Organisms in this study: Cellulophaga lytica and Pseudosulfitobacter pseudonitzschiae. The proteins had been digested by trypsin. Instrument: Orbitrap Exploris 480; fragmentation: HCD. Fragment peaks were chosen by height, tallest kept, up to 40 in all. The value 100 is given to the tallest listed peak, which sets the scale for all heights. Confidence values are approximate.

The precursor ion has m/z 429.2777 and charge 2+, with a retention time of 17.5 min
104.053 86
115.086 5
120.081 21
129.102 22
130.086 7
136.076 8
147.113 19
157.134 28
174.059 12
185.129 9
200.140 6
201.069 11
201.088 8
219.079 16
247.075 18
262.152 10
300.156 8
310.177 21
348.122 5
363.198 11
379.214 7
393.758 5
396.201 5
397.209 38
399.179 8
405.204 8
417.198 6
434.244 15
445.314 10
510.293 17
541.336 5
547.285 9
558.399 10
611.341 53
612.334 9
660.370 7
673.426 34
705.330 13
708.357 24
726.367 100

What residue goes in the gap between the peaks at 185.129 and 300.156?
For a gap of 115.027, the match is aspartate (D), with residue mass 115.027.

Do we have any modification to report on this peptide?
Negative.

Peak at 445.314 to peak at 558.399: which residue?
Difference 113.085, in line with leucine or isoleucine (L/I) (residue mass 113.084).

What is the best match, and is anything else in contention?
ALDIGIKK [confident, 99%]

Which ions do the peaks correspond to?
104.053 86 unknown
115.086 5 unknown
120.081 21 unknown
129.102 22 y1-H2O
130.086 7 y1-NH3
136.076 8 unknown
147.113 19 y1
157.134 28 a2
174.059 12 unknown
185.129 9 b2
200.140 6 unknown
201.069 11 unknown
201.088 8 unknown
219.079 16 unknown
247.075 18 unknown
262.152 10 unknown
300.156 8 b3
310.177 21 unknown
348.122 5 unknown
363.198 11 unknown
379.214 7 unknown
393.758 5 y7 2+
396.201 5 unknown
397.209 38 unknown
399.179 8 unknown
405.204 8 unknown
417.198 6 unknown
434.244 15 unknown
445.314 10 y4
510.293 17 unknown
541.336 5 unknown
547.285 9 unknown
558.399 10 y5
611.341 53 unknown
612.334 9 unknown
660.370 7 unknown
673.426 34 y6
705.330 13 unknown
708.357 24 unknown
726.367 100 unknown

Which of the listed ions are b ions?
b2 and b3.

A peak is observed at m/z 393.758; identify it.
m/z 393.758 represents y7 2+, namely the last 7 residues (LDIGIKK), charge 2+.

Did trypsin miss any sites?
The number of missed sites is 1: after K7.